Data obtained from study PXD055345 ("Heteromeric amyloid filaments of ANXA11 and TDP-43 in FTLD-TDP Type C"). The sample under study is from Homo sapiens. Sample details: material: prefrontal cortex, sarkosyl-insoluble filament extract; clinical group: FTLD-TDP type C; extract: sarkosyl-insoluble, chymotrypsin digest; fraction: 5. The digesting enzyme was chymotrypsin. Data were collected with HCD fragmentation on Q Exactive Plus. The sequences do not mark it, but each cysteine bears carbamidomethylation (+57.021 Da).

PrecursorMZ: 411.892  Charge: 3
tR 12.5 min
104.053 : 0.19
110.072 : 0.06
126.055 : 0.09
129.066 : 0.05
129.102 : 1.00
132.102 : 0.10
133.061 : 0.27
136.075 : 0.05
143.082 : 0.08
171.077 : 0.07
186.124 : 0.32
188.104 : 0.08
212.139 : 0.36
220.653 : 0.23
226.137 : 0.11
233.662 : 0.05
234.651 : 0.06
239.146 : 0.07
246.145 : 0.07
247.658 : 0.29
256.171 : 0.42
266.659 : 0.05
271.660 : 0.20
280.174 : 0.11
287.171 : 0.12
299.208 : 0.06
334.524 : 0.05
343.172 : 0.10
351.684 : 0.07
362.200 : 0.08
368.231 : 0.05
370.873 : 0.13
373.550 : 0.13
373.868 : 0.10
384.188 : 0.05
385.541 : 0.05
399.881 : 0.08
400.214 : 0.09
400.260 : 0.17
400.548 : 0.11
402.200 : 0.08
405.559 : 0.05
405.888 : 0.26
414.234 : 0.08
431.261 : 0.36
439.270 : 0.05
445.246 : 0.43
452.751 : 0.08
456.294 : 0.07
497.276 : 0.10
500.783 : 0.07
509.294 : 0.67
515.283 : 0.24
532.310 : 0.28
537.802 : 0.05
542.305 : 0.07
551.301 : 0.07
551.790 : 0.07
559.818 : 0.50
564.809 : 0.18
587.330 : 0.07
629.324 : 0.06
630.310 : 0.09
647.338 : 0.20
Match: KKQMADTGKLN (secure, 99%)
Mods: none; Elemental formula: C51H92N16O17S; Monoisotopic mass: 1232.6547 Da; Intensity explained: 39%; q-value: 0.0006; Neutral mass: 1232.654 Da; Peptide ends: one end was not made by the enzyme
Interpreted peaks:
104.053  imm(M)
129.102  b2 2+
133.061  y1
246.145  y2
266.659  y5 2+
287.171  internal TGK
299.208  internal GKL
343.172  b6-NH3 2+
351.684  b6 2+
368.231  b3-NH3
402.200  internal DTGK
405.888  prec-H2O 3+
414.234  y4-NH3
431.261  y4
515.283  y5-NH3
532.310  y5
542.305  b10-H2O 2+
551.301  b10 2+
587.330  b5
629.324  y6-H2O
630.310  y6-NH3
647.338  y6